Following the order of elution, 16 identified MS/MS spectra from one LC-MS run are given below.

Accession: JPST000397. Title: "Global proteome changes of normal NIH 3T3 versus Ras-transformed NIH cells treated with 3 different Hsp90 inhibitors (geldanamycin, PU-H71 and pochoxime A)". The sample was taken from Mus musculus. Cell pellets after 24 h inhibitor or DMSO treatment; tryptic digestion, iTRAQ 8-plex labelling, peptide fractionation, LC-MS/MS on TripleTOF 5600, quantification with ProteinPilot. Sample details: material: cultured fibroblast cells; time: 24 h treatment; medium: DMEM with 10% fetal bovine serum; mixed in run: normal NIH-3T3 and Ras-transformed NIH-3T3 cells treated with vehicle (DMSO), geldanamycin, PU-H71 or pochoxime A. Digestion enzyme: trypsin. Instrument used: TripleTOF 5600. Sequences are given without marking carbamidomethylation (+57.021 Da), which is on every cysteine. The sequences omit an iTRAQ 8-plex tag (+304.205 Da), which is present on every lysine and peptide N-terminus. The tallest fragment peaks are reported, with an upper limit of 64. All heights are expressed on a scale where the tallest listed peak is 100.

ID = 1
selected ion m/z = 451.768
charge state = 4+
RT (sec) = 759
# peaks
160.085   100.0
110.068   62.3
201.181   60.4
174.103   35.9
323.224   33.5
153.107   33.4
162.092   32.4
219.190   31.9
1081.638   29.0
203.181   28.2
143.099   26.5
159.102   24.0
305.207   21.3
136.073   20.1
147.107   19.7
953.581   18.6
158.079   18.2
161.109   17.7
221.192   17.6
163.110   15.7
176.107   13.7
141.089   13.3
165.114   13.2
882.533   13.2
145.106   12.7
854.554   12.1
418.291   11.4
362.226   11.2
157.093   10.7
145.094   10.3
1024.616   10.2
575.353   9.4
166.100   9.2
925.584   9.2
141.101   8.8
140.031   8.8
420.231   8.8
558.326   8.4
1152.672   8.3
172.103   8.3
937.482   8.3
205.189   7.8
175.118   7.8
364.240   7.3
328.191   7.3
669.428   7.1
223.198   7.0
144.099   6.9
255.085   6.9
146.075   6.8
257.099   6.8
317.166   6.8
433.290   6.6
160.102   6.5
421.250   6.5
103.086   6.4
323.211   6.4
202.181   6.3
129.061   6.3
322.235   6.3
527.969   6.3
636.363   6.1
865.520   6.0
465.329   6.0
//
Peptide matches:
  NRPPLAAGANSK (confidence 90%)
Mods: only the fixed ones
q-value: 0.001
Organism: Mus musculus
Peak annotations: 328.191 -> b3-NH3 2+ | 558.326 -> b2-NH3 | 575.353 -> b2 | 865.520 -> b5-NH3 | 882.533 -> b5 | 925.584 -> a6 | 953.581 -> b6 | 1024.616 -> b7 | 1081.638 -> b8 | 1152.672 -> b9

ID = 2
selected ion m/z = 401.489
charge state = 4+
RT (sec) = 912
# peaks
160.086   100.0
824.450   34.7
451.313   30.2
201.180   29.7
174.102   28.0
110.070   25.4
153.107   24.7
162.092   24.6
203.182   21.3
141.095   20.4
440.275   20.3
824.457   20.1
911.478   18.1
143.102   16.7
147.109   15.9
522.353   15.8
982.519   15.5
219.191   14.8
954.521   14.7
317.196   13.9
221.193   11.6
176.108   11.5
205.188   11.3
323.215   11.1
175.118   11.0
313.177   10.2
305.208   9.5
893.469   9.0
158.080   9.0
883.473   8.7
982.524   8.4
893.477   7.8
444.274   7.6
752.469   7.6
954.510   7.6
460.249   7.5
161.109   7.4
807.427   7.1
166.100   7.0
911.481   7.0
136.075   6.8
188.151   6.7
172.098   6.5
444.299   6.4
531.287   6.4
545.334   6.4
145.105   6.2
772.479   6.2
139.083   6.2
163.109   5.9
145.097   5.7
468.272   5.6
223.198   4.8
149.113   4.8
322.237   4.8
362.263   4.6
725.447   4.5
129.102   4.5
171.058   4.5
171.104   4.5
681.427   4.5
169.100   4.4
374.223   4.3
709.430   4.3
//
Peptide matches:
  RTFDSAVAK (confidence 90%)
Mods: only the fixed ones
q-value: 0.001
Organism: Mus musculus
Peak annotations: 451.313 -> y1 | 522.353 -> y2 | 545.334 -> b2-NH3 | 681.427 -> a3 | 709.430 -> b3 | 807.427 -> b4-NH3 | 824.457 -> b4 | 893.477 -> b5-H2O | 911.481 -> b5 | 954.521 -> a6 | 982.524 -> b6

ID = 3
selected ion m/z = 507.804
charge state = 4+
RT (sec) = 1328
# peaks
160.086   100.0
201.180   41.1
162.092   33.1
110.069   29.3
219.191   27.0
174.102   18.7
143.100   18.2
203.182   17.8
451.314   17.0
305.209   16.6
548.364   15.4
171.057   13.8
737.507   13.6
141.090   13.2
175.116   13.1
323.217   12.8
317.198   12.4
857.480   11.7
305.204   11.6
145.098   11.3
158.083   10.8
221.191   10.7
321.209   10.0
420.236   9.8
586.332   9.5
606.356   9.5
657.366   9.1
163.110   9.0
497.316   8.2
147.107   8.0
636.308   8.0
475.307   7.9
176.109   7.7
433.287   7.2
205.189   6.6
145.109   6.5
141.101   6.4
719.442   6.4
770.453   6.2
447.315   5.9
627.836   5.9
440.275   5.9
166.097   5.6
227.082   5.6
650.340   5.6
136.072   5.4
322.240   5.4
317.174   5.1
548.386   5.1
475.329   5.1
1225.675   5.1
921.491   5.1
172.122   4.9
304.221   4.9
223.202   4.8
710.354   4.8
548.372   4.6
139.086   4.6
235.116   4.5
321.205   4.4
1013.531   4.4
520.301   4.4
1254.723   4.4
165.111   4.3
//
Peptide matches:
  DTDGKELLPK (confidence 90%)
Mods: only the fixed ones
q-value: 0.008
Organism: Mus musculus
Peak annotations: 305.209 -> tag ion | 420.236 -> b1 | 451.314 -> y1 | 548.364 -> y2 | 627.836 -> b6 2+ | 636.308 -> b3

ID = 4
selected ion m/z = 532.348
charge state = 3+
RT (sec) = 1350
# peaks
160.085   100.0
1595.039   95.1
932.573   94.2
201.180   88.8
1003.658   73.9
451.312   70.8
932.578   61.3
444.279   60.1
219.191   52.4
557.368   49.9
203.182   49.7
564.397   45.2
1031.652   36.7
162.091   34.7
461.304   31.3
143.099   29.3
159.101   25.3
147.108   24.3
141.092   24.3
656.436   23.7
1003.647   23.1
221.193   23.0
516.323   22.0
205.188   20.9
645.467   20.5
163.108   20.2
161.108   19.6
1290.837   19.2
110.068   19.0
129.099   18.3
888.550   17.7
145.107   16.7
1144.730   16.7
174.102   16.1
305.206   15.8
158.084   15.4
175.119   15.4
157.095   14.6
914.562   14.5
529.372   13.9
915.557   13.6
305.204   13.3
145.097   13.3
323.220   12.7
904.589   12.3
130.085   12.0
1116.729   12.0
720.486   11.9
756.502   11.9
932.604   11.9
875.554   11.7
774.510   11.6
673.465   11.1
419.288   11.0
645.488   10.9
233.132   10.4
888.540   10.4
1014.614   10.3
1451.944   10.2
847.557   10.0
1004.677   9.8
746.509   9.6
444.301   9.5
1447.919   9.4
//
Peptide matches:
  RLVTTGVLK (confidence 99%)
Mods: only the fixed ones
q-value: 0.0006
Peak annotations: 451.312 -> y1 | 461.304 -> b1 | 516.323 -> b7 2+ | 557.368 -> b2-NH3 | 564.397 -> y2 | 645.467 -> a3 | 656.436 -> b3-NH3 | 673.465 -> b3 | 720.486 -> y4 | 746.509 -> a4 | 756.502 -> b4-H2O | 774.510 -> b4 | 847.557 -> a5 | 875.554 -> b5 | 914.562 -> b6-H2O | 915.557 -> b6-NH3 | 932.578 -> b6 | 1003.647 -> y7-H2O | 1014.614 -> b7-NH3 | 1031.652 -> b7 | 1116.729 -> y8-H2O | 1144.730 -> b8 | 1595.039 -> parent

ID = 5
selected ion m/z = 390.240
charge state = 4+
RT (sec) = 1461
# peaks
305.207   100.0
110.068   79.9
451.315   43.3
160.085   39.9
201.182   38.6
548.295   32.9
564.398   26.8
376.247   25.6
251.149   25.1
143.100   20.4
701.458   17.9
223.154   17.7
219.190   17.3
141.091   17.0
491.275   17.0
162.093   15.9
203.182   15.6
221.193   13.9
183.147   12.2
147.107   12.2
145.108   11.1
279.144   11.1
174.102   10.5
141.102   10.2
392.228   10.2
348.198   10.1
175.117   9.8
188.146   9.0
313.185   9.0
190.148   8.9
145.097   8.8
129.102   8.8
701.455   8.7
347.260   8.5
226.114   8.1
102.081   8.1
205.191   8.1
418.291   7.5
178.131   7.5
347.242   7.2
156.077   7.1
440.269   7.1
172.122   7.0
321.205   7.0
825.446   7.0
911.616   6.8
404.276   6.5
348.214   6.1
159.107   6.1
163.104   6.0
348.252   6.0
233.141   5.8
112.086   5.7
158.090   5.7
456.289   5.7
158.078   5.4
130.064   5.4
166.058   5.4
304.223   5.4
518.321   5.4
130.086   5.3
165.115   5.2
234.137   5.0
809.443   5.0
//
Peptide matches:
  ADGVPIHLK (confidence 99%)
Mods: only the fixed ones
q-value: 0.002
Organism: Mus musculus
Peak annotations: 110.068 -> H immonium | 348.252 -> a1 | 376.247 -> b1 | 451.315 -> y1 | 491.275 -> b2 | 548.295 -> b3 | 564.398 -> y2 | 701.458 -> y3

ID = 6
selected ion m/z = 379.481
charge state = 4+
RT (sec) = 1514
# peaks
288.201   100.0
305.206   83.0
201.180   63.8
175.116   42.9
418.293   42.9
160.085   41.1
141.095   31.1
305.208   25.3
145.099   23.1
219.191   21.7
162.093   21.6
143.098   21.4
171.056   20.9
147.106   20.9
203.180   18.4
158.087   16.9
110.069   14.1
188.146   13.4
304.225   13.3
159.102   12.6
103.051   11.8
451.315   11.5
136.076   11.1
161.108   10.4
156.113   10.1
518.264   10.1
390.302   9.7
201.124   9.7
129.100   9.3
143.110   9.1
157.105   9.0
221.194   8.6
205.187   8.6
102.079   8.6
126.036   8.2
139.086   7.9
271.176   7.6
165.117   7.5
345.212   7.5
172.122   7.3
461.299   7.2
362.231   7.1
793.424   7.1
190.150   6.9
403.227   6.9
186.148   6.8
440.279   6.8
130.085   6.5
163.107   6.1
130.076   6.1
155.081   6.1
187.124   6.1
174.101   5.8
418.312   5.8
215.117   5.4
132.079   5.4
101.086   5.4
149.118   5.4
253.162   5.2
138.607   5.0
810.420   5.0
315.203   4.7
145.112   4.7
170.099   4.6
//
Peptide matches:
  LFKDDIR (confidence 99%)
Mods: only the fixed ones
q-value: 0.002
Organism: Mus musculus
Peak annotations: 175.116 -> y1 | 271.176 -> y2-NH3 | 288.201 -> y2 | 305.208 -> tag ion | 390.302 -> a1 | 403.227 -> y3 | 418.293 -> b1 | 810.420 -> int FKDD

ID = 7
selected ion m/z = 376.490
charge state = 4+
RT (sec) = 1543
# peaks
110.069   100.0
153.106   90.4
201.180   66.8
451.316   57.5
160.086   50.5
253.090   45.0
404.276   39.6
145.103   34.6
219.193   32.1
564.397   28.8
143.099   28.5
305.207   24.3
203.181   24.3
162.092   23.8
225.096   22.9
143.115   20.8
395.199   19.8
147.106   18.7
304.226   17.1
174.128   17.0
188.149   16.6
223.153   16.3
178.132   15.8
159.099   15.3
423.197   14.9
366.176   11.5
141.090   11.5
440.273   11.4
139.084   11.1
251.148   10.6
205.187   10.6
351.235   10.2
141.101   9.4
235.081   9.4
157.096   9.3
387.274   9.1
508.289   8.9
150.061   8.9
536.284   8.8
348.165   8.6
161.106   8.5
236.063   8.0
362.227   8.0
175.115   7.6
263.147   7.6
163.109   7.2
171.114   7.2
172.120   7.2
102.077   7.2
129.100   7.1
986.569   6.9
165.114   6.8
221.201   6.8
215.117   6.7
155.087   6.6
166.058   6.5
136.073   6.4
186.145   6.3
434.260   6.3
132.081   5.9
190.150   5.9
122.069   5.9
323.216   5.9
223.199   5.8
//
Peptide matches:
  VIGIDHIK (confidence 98%)
Mods: only the fixed ones
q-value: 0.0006
Organism: Mus musculus
Peak annotations: 110.069 -> H immonium | 351.235 -> y3 2+ | 366.176 -> int IDH | 404.276 -> b1 | 423.197 -> int GIDH | 451.316 -> y1 | 564.397 -> y2

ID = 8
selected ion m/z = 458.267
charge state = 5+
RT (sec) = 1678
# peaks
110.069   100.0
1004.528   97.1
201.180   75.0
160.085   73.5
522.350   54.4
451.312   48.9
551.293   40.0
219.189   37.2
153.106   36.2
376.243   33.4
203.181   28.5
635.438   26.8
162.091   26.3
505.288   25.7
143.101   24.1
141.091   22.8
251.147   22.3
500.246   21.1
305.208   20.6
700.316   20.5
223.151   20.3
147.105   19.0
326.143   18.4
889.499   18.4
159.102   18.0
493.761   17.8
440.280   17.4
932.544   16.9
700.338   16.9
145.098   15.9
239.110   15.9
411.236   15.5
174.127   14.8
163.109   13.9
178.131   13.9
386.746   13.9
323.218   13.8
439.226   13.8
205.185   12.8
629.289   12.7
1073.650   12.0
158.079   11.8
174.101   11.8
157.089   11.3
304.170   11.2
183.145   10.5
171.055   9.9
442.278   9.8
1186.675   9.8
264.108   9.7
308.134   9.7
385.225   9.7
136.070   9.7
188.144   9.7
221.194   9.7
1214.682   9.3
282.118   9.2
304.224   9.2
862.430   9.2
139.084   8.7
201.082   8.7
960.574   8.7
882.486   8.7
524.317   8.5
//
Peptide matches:
  AELRDDPIISTHLAK (confidence 99%)
Mods: only the fixed ones
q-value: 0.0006
Organism: Mus musculus
Peak annotations: 110.069 -> H immonium | 305.208 -> tag ion | 308.134 -> int STH-H2O | 326.143 -> int STH | 376.243 -> b1 | 386.746 -> y4 2+ | 439.226 -> int ISTH | 451.312 -> y1 | 493.761 -> b6-H2O 2+ | 500.246 -> int LRDD | 505.288 -> b2 | 522.350 -> y2 | 551.293 -> b7 2+ | 635.438 -> y3 | 889.499 -> b5 | 960.574 -> y6 | 1004.528 -> b6 | 1073.650 -> y7 | 1214.682 -> b8

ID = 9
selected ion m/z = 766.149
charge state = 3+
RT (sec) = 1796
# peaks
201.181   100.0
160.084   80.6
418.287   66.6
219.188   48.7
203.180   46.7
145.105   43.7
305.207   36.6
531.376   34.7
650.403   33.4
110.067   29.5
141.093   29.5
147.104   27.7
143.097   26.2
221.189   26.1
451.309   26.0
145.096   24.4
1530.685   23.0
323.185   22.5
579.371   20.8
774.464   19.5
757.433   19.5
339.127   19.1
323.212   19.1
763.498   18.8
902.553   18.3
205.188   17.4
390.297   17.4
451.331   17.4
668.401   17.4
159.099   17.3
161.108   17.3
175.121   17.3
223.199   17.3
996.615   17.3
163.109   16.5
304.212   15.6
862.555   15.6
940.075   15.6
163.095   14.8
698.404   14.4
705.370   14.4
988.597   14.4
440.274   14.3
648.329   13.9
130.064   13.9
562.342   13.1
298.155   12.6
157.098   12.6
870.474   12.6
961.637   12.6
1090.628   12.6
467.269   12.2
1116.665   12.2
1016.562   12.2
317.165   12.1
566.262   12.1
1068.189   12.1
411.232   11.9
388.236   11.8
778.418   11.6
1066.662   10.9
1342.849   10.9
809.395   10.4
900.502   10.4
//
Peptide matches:
  IIAGDKEVVIAQK (confidence 99%)
Mods: only the fixed ones
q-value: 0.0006
Organism: Mus musculus
Peak annotations: 390.297 -> a1 | 418.287 -> b1 | 451.309 -> y1 | 531.376 -> b2 | 562.342 -> y2-NH3 | 579.371 -> y2 | 650.403 -> y3 | 668.401 -> b7 2+ | 763.498 -> y4 | 774.464 -> b5 | 862.555 -> y5 | 940.075 -> y12 2+ | 961.637 -> y6

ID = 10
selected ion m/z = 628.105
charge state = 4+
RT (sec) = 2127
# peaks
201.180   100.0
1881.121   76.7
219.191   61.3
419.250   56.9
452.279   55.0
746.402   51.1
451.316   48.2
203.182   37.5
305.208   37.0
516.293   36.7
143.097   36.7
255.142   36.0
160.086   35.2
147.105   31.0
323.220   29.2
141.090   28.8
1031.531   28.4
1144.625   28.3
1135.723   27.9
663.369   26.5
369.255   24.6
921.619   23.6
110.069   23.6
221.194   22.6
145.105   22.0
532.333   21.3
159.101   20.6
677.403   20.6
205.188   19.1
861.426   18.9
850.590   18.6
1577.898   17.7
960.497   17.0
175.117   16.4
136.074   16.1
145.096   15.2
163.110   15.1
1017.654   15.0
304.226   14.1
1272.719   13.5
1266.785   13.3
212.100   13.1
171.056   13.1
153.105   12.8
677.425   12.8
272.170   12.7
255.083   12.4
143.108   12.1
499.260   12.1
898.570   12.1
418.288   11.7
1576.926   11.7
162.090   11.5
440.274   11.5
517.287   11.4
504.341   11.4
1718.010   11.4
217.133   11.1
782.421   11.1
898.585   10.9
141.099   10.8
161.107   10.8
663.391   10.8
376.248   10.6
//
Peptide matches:
  FPNLQFAYKDPEK (confidence 90%)
Mods: only the fixed ones
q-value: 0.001
Organism: Mus musculus
Peak annotations: 136.074 -> Y immonium | 451.316 -> y1 | 452.279 -> b1 | 663.369 -> b3 | 677.403 -> y3 | 1718.010 -> b9

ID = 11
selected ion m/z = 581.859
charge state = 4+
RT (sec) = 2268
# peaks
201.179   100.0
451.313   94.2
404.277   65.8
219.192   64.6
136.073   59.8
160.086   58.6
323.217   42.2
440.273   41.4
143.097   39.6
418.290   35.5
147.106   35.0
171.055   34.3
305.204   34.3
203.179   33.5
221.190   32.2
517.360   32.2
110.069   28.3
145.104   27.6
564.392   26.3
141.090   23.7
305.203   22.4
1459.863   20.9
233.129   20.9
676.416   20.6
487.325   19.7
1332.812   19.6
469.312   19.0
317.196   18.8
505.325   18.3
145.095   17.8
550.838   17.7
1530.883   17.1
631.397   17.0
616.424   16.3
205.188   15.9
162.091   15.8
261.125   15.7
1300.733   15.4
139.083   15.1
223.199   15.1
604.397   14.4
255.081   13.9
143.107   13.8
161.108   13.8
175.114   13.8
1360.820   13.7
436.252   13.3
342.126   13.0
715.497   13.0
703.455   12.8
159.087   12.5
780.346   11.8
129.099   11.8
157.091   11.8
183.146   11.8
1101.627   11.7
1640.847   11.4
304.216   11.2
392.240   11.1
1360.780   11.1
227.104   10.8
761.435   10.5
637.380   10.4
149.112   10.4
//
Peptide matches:
  SLKYPYVAVMLK (confidence 99%)
Mods: only the fixed ones
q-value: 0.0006
Organism: Mus musculus
Peak annotations: 136.073 -> Y immonium | 392.240 -> b1 | 451.313 -> y1 | 469.312 -> b3 2+ | 505.325 -> b2 | 550.838 -> b4 2+ | 564.392 -> y2 | 1360.820 -> b6 | 1459.863 -> b7 | 1530.883 -> b8

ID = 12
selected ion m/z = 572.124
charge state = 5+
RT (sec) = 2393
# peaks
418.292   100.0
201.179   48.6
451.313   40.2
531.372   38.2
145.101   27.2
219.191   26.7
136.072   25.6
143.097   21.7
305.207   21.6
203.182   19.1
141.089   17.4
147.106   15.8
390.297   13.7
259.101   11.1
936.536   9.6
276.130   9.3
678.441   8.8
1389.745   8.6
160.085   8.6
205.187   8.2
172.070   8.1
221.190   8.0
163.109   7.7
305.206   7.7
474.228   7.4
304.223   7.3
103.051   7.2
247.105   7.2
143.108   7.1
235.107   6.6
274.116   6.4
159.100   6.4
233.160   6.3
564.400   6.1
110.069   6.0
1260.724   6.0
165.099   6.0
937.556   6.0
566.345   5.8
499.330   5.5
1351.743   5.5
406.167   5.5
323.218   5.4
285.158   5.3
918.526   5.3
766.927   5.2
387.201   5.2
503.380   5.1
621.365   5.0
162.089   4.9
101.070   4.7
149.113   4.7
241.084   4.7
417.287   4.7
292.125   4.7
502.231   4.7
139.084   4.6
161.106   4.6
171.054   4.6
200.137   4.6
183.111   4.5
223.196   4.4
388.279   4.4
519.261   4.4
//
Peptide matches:
  IIFSGNLFQYQEDNKK (confidence 99%)
Mods: only the fixed ones
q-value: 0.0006
Organism: Mus musculus
Peak annotations: 101.070 -> Q immonium | 136.072 -> Y immonium | 259.101 -> int SGN | 274.116 -> int FSG-H2O | 292.125 -> int FSG | 305.207 -> tag ion | 390.297 -> a1 | 406.167 -> int FSGN | 418.292 -> b1 | 451.313 -> y1 | 499.330 -> y3 2+ | 503.380 -> a2 | 531.372 -> b2 | 621.365 -> y5 2+ | 678.441 -> b3 | 766.927 -> y7 2+ | 918.526 -> b6-H2O | 936.536 -> b6

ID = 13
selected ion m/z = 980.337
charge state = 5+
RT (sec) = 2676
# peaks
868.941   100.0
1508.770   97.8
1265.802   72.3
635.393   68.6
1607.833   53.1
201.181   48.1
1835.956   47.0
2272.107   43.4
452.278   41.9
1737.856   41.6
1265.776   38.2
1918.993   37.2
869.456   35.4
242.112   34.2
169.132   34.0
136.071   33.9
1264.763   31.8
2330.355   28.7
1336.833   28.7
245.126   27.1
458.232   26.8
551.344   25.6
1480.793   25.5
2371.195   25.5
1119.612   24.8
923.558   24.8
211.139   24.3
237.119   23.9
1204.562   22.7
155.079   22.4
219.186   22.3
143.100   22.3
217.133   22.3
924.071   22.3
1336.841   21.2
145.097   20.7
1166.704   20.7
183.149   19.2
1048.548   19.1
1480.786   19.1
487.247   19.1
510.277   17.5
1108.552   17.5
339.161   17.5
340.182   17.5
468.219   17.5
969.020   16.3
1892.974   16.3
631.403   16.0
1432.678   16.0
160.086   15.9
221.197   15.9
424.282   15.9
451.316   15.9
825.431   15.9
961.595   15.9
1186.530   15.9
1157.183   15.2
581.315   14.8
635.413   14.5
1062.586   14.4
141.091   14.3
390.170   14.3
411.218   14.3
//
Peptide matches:
  FVPREEGPYEVEVTYDGVPVPGSPFPLEAVAPTKPSK (confidence 90%)
Mods: only the fixed ones
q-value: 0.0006
Organism: Mus musculus
Peak annotations: 242.112 -> int PGS | 424.282 -> a1 | 451.316 -> y1 | 452.278 -> b1 | 551.344 -> b2 | 635.413 -> y3 | 868.941 -> b12 2+ | 923.558 -> y12 2+ | 969.020 -> b14 2+ | 1062.586 -> b6 | 1119.612 -> b7 | 1157.183 -> y17-H2O 2+ | 1265.802 -> y6 | 1336.841 -> y7 | 1508.770 -> b10 | 1607.833 -> b11 | 1835.956 -> b13 | 1918.993 -> b14-H2O | 2272.107 -> b17 | 2371.195 -> b18

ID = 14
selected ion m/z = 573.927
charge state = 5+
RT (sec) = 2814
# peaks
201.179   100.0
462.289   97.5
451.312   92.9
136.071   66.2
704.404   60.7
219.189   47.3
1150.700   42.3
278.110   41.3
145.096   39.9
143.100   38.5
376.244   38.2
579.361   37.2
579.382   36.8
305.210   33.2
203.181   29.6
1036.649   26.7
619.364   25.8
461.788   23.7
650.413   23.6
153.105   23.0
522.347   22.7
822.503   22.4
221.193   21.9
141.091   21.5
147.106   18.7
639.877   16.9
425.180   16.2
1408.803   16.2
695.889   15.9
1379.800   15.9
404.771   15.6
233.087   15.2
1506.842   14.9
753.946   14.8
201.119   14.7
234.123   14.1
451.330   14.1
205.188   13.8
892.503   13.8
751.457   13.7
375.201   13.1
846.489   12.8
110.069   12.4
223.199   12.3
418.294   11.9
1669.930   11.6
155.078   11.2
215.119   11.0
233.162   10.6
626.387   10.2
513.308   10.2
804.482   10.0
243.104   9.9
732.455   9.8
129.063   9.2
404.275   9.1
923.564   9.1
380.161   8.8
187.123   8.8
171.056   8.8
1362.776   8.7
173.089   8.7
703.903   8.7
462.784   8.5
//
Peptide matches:
  AKDINQEVYNFLATAGAK (confidence 99%)
Mods: only the fixed ones
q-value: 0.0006
Organism: Mus musculus
Peak annotations: 305.210 -> tag ion | 375.201 -> int NFL | 376.244 -> b1 | 404.771 -> b2 2+ | 425.180 -> int YNF | 451.312 -> y1 | 462.289 -> b3 2+ | 522.347 -> y2 | 579.382 -> y3 | 639.877 -> b6 2+ | 650.413 -> y4 | 695.889 -> b7-NH3 2+ | 704.404 -> b7 2+ | 751.457 -> y5 | 753.946 -> b8 2+ | 804.482 -> y6-H2O | 822.503 -> y6 | 892.503 -> b10 2+ | 923.564 -> b3 | 1036.649 -> b4 | 1150.700 -> b5 | 1506.842 -> b8 | 1669.930 -> b9

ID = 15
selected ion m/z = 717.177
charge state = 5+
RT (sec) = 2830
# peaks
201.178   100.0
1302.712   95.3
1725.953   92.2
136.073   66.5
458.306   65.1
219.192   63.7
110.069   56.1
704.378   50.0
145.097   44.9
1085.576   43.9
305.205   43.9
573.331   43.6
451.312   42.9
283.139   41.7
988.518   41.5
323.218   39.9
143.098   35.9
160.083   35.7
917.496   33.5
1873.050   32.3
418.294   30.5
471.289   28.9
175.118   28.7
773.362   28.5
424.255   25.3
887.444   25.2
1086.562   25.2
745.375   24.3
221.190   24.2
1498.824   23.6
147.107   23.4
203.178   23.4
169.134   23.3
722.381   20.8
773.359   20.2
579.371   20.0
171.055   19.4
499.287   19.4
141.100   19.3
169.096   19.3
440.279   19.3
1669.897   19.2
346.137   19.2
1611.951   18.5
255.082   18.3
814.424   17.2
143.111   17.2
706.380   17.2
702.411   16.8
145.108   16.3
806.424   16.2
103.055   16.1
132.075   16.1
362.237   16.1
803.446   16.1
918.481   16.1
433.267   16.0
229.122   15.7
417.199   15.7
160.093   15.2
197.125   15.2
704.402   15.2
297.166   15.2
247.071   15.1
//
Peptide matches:
  GHNCPKPVLNFYEANFPANVMDVIAR (confidence 99%)
Mods: only the fixed ones
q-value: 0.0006
Peak annotations: 110.069 -> H immonium | 136.073 -> Y immonium | 175.118 -> y1 | 283.139 -> int PAN | 362.237 -> b1 | 424.255 -> int PVLN | 458.306 -> y4 | 471.289 -> a2 | 499.287 -> b2 | 573.331 -> y5 | 704.378 -> y6 | 722.381 -> b13 3+ | 773.362 -> b4 | 803.446 -> y7 | 917.496 -> y8 | 988.518 -> y9 | 1085.576 -> y10 | 1302.712 -> b6 | 1498.824 -> b8 | 1611.951 -> b9 | 1725.953 -> b10 | 1873.050 -> b11

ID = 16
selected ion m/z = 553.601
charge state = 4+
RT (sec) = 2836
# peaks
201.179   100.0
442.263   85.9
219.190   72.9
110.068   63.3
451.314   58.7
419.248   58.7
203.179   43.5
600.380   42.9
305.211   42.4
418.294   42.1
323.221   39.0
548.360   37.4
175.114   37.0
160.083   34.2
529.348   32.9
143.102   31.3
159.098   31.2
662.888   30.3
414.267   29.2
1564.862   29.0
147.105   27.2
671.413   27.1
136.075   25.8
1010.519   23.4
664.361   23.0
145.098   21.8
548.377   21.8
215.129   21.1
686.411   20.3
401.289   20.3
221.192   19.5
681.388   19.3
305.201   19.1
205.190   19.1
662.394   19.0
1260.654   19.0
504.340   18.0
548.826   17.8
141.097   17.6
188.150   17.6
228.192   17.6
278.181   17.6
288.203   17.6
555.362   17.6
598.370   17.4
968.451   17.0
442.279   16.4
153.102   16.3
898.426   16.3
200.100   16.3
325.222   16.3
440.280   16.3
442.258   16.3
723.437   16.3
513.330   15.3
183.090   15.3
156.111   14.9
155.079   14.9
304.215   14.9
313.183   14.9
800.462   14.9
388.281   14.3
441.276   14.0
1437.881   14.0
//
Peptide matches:
  LMDKVELLLPK (confidence 90%)
Mods: only the fixed ones
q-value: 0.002
Organism: Mus musculus
Peak annotations: 305.211 -> tag ion | 418.294 -> b1 | 451.314 -> y1 | 548.377 -> y2 | 548.826 -> b4 2+ | 598.370 -> b5 2+ | 662.888 -> b6 2+ | 664.361 -> b3 | 1437.881 -> b7